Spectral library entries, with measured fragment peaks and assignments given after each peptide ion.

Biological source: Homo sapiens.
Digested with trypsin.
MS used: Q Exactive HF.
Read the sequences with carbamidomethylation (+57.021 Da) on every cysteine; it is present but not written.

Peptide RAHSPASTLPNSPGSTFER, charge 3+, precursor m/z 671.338
110.07 / 22 H immonium;
120.08 / 9 F immonium;
129.10 / 65;
130.09 / 10;
136.08 / 16;
143.12 / 7;
147.11 / 22;
175.12 / 29 y1+;
183.08 / 7;
185.09 / 7;
200.10 / 18;
203.10 / 11;
212.10 / 13;
214.16 / 8;
229.09 / 10;
231.10 / 19;
242.15 / 11;
260.20 / 17;
299.17 / 22;
310.67 / 12 b6++;
345.18 / 7 b7-H2O++;
367.24 / 21;
384.26 / 12;
386.70 / 17;
394.25 / 11;
395.23 / 20;
395.70 / 21 b8-H2O++;
397.20 / 7 y7++;
412.26 / 33;
430.30 / 24;
525.34 / 12;
607.26 / 11;
639.32 / 8;
653.32 / 8;
653.44 / 53;
653.79 / 8;
654.42 / 100;
662.33 / 13;
663.32 / 11;
665.31 / 8;
696.33 / 7 y6+;
734.32 / 13;
777.34 / 13;
790.40 / 11 b8-H2O+;
793.38 / 21 y7+;
808.41 / 13 b8+;
815.04 / 36;
815.36 / 12;
844.46 / 7;
849.40 / 12;
852.73 / 26;
880.42 / 11 y8+;
893.50 / 17 a9+;
921.49 / 17 b9+;
972.52 / 10;
978.44 / 7;
979.43 / 7;
994.47 / 9 y9+;
1012.53 / 7;
1013.50 / 7;
1043.46 / 13;
1068.49 / 7;
1091.51 / 38 y10+;
1141.49 / 16
Confidence in the match: confident

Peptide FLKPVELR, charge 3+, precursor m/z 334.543
115.09 / 2;
116.07 / 1;
120.08 / 100 F immonium;
128.11 / 2;
129.07 / 2;
129.10 / 53;
136.08 / 2;
158.09 / 3 y1-NH3+;
169.13 / 6 internal PV-CO;
175.12 / 11 y1+;
177.10 / 2;
191.12 / 2;
197.13 / 3 internal PV;
207.11 / 1;
219.11 / 1;
233.17 / 5 a2+;
242.19 / 3 internal LK;
271.18 / 1 y2-NH3+;
279.19 / 3;
288.20 / 13 y2+;
297.23 / 2;
298.18 / 1 y5-H2O++;
305.16 / 1;
307.19 / 8 y5++;
322.19 / 3;
326.17 / 2 internal PVE;
362.72 / 2 y6-NH3++;
371.24 / 3 y6++;
382.21 / 1;
393.23 / 8;
399.24 / 2 y3-H2O+;
400.23 / 3;
410.31 / 2;
417.25 / 9 y3+;
516.32 / 5 y4+;
540.29 / 4;
595.36 / 3 y5-H2O+;
596.35 / 3;
597.32 / 7;
613.37 / 44 y5+
Confidence in the match: confident

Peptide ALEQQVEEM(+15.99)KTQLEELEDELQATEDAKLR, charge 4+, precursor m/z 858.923
120.08 / 41;
129.07 / 12;
129.10 / 13;
147.08 / 7;
157.13 / 100 a2+;
175.12 / 16 y1+;
185.13 / 75 b2+;
215.14 / 9 internal LE-CO;
233.17 / 15;
240.10 / 24 internal EQ-H2O;
242.15 / 7 internal QL;
243.13 / 15 internal LE;
245.08 / 11 internal ED;
257.13 / 9 internal QQ;
258.11 / 13 internal EQ;
261.16 / 13;
287.18 / 7;
288.21 / 7 y2+;
314.17 / 12 b3+;
332.20 / 48;
358.16 / 9 internal VEE;
368.16 / 14 internal EQQ-H2O;
372.18 / 7 internal LEE;
386.17 / 7 internal EQQ;
403.24 / 8;
442.23 / 8 b4+;
445.28 / 8;
487.21 / 7 internal ELED;
487.34 / 15 y4+;
507.77 / 10 y9-NH3++;
570.29 / 11 b5+;
572.82 / 7 y10++;
602.37 / 12 y5+;
668.34 / 10;
669.35 / 12;
694.85 / 7 y12++;
731.41 / 16 y6+;
759.38 / 7 y13++;
815.41 / 21;
815.92 / 7 y14++;
816.41 / 27;
832.45 / 43 y7+;
880.44 / 8 y15++;
903.49 / 65 y8+;
915.47 / 9;
916.45 / 7;
944.96 / 9 y16++;
1001.50 / 7 y17++;
1013.53 / 7;
1014.52 / 16 y9-NH3+;
1029.52 / 10;
1031.55 / 50 y9+;
1085.54 / 13;
1086.54 / 24;
1144.64 / 18 y10+;
1200.57 / 25;
1201.57 / 60 b20++;
1271.61 / 25;
1272.61 / 63;
1274.65 / 7;
1385.69 / 17;
1388.71 / 13 y12+;
1517.75 / 7 y13+;
1532.77 / 10
Confidence in the match: confident